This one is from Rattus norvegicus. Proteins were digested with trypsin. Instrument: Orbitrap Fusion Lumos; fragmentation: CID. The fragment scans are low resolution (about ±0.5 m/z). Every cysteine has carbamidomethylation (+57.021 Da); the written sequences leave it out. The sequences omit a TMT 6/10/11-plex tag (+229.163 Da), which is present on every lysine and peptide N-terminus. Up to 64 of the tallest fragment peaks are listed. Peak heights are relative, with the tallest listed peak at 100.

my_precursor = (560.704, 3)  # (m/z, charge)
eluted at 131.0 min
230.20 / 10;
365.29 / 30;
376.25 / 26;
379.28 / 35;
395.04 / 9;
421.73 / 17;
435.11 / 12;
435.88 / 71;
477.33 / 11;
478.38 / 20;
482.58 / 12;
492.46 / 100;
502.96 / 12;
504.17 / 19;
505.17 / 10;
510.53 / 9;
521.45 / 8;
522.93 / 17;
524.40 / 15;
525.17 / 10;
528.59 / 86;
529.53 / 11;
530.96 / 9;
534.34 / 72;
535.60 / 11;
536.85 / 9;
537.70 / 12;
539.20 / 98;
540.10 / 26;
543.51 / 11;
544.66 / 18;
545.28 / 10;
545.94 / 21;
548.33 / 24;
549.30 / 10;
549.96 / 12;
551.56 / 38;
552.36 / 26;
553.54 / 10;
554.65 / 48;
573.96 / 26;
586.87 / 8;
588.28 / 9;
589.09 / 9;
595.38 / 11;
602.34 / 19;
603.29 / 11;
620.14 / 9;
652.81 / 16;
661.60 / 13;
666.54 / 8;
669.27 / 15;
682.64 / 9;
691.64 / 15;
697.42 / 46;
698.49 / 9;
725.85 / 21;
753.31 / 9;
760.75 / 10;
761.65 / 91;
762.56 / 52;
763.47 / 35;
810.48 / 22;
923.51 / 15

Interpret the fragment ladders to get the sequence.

Neutral precursor mass: 1679.090 Da, from m/z 560.704 at charge 3+.

The y series goes from the C-terminus, and its starting value is water plus a proton (19.018):
y1 376.25: +357.23 = K(+229.16)
y2 477.33: +101.08 = T
y3 534.34: +57.01 = G
y4 697.42: +163.08 = Y
y5 810.48: +113.06 = L/I
y6 923.51: +113.03 = L/I
Subtracting the last y ion from MH+: 756.59 = a stretch of undetermined residues

Partial sequence: [gap 756.59]LLYGTK. Read L as L or I.

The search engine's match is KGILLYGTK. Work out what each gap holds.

756.59 Da is (+229.16)-K(+229.16)GI, whose residues add up to 756.526.
Whole peptide: calculated 1679.095 Da, measured 1679.090.

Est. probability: 99%
Ions assigned:
y1: 376.25
b3^2: 379.28
b4^2: 435.88
y2: 477.33
b5^2: 492.46
y3: 534.34
parent-18^3: 554.65
b6^2: 573.96
b7^2: 602.34
y4: 697.42
y4 iso1: 698.49
y5: 810.48
y6: 923.51